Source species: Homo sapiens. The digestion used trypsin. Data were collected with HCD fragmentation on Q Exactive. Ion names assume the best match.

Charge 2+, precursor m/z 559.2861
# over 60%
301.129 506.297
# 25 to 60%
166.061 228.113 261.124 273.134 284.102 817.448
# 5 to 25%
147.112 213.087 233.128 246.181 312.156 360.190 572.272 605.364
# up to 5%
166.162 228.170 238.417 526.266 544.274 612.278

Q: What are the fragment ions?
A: 147.112 y1; 246.181 y2; 506.297 y4; 605.364 y5; 817.448 y7; 301.129 b2; 612.278 b5; 228.170 y2-H2O; 273.134 a2; 213.087 int PD; 233.128 int PY-CO; 261.124 int PY; 312.156 int PDV; 360.190 int VPY; 572.272 int PDVPY

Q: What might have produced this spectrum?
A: YHPDVPYVK [0.99]

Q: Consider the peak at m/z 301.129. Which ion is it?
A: The ion observed at m/z 301.129 is b2. It represents the first 2 residues (YH), charge 1+.

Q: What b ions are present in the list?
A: b2 and b5.

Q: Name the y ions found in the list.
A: y1, y2, y4, y5 and y7.